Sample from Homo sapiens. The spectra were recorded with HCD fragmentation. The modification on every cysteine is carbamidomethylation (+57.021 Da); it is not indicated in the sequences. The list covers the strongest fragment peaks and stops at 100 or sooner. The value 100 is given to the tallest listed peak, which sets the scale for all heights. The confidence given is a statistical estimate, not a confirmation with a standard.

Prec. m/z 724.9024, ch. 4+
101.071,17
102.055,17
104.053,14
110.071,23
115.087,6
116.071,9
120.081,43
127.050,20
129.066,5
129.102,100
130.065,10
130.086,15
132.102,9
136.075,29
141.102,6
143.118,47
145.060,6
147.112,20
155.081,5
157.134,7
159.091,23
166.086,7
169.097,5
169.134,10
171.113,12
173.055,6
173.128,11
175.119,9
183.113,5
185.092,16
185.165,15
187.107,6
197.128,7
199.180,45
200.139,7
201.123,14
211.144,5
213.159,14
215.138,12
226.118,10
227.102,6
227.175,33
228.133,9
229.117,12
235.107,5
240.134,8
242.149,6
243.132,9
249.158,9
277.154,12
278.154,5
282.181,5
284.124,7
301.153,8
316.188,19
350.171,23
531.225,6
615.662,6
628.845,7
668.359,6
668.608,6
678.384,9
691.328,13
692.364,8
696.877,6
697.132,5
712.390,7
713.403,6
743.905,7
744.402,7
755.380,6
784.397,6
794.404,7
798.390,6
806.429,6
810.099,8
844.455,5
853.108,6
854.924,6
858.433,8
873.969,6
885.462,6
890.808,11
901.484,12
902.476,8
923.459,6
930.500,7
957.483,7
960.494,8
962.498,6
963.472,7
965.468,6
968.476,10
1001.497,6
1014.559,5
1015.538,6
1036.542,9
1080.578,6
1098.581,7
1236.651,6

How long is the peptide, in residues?
Length: 25 residues.

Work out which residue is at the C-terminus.
K, that is, lysine.

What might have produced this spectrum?
1. LLLEKEVLDKNDMVELLGPRPFAEK (99%)

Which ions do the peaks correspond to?
| m/z | ion |
|---|---|
| 102.06 | E immonium |
| 104.05 | M immonium |
| 120.08 | F immonium |
| 129.10 | y1-H2O |
| 130.07 | y2-NH3++ |
| 130.09 | y1-NH3 |
| 147.11 | y1 |
| 199.18 | a2 |
| 227.18 | b2 |
| 628.85 | y11++ |
| 668.36 | y23++++ |
| 668.61 | y23++++ 13C |
| 678.38 | y12++ |
| 696.88 | b12-H2O++ |
| 743.91 | y13++ |
| 744.40 | y13++ 13C |
| 810.10 | y21+++ |
| 844.46 | y7 |
| 853.11 | y22+++ |
| 858.43 | y15++ |
| 885.46 | b15++ |
| 890.81 | y23+++ |
| 901.48 | y8 |
| 1014.56 | y9 |
| 1036.54 | y18++ |